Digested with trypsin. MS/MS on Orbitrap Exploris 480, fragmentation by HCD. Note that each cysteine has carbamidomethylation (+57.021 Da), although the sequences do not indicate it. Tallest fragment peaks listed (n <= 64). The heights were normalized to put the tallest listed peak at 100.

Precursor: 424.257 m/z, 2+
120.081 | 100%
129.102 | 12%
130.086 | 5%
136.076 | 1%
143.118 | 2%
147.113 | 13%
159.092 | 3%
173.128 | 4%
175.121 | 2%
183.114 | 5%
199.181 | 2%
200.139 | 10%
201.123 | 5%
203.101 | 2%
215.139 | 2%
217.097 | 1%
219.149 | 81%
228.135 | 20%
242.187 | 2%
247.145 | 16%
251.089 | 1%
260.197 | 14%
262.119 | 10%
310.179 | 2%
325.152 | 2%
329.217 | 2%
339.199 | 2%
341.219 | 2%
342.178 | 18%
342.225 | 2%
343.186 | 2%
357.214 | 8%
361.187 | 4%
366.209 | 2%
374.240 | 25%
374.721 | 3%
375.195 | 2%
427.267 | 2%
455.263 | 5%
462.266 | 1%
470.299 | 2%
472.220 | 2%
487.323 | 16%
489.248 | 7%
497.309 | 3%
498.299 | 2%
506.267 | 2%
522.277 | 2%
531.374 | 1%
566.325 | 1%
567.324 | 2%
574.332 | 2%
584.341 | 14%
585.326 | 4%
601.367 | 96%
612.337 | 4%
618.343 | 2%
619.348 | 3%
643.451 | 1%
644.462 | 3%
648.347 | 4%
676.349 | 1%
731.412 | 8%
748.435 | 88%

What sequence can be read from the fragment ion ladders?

The precursor is at m/z 424.257, its charge is 2+, and its neutral mass is 846.499 Da.

y series, C-terminal end first, starting from the mass of water plus a proton (19.018):
y1 147.113: +128.095 = K
y2 260.197: +113.084 = L/I
y3 374.240: +114.043 = N
y4 487.323: +113.083 = L/I
y5 601.367: +114.044 = N
y6 748.435: +147.068 = F
The last y ion falls 99.07 short of MH+, which corresponds to V

b series read N-terminus first; origin at a proton (1.007):
b2 247.145: +246.138 = possibly F + V
b3 361.187: +114.042 = N

Peptide: VFNINLK | calculated mass: 846.496 Da. Caveat: nothing in these steps tells L from I.

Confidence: 99%
Explained peaks: {"120.08": "imm(F)", "129.10": "y1-H2O", "130.09": "y1-NH3", "147.11": "y1", "200.14": "internal-NI-CO", "219.15": "a2", "228.14": "internal-NI", "242.19": "y2-H2O", "247.15": "b2", "260.20": "y2", "262.12": "internal-FN", "341.22": "internal-INL", "342.18": "internal-NIN", "357.21": "y3-NH3", "361.19": "b3", "366.21": "y6-NH3^2", "374.24": "y3", "374.72": "y6^2", "455.26": "internal-NINL", "470.30": "y4-NH3", "487.32": "y4", "489.25": "internal-FNIN", "584.34": "y5-NH3", "601.37": "y5", "731.41": "y6-NH3", "748.44": "y6"}